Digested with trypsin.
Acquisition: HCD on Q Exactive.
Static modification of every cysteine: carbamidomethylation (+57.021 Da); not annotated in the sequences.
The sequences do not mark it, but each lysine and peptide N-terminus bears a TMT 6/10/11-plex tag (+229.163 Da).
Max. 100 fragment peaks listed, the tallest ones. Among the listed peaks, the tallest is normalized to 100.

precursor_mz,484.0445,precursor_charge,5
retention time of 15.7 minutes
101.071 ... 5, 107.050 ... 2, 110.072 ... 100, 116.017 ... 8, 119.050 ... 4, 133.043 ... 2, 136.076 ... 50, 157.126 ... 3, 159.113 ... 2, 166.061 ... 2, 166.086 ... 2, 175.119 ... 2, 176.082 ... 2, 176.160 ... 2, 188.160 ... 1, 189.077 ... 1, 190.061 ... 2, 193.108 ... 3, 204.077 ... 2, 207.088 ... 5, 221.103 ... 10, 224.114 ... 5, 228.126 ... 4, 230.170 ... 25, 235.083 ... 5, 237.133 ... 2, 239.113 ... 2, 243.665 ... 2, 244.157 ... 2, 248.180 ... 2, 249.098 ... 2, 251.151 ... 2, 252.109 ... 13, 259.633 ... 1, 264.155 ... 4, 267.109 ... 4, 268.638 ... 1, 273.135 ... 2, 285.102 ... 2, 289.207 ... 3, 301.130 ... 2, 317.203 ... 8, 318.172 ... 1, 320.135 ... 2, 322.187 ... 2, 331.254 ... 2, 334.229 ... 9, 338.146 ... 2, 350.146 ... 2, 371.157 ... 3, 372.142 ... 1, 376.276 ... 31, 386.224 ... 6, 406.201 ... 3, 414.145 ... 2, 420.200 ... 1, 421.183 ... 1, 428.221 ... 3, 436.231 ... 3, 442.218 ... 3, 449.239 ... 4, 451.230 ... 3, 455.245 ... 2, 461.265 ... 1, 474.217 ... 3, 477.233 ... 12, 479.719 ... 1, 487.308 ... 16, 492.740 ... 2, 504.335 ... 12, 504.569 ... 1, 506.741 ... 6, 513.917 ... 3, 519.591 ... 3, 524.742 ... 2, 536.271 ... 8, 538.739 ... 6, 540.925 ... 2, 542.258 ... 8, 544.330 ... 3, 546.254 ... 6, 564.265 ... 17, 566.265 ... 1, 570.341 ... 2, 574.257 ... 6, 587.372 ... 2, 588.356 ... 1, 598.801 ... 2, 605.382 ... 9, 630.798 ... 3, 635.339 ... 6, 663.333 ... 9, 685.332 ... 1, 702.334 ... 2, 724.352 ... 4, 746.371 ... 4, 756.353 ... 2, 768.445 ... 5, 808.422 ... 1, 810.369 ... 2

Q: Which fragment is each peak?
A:
y1 376.276
y2 504.335
y3 605.382
y4 768.445
b1 317.203
b2 477.233
b3 564.265
b4 663.333
b5 810.369
b6 2+ 474.217
b7 2+ 538.739
b8 2+ 574.257
b9 2+ 630.798
b11 2+ 756.353
b11 3+ 504.569
y2-NH3 487.308
y2-NH3 2+ 244.157
y3-H2O 587.372
y3-NH3 588.356
b3-H2O 546.254
b5-CH4SO 746.371
a1 289.207
a2 449.239
a4 635.339
int(HN-CO) 224.114
int(HE-CO) 239.113
int(HE-H2O) 249.098
int(LH) 251.151
int(HN) 252.109
int(HE) 267.109
int(HY-CO) 273.135
int(M[Oxidation]H) 285.102
int(HY) 301.130
int(HEA-H2O) 320.135
int(ALH) 322.187
int(HEA) 338.146
int(M[Oxidation]HE) 414.145
int(ALHN) 436.231
int(HEAL) 451.230
Imm-Q 101.071
Imm-H 110.072
Imm-C(cam) 133.043
Imm-Y 136.076
cleaved tag 230.170

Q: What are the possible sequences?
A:
1. SCSVM[Oxidation]HEALHNHYTQK - 98%

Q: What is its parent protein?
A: Immunoglobulin gamma-1 heavy chain (P0DOX5), residues 426 to 441; the same sequence is also encoded elsewhere (other genes: 3).

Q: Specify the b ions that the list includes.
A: b1, b2, b3, b4, b5, b6, b7, b8, b9 and b11.

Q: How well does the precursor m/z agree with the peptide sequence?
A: By calculation the m/z is 484.0439, which means an error of +1.3 ppm.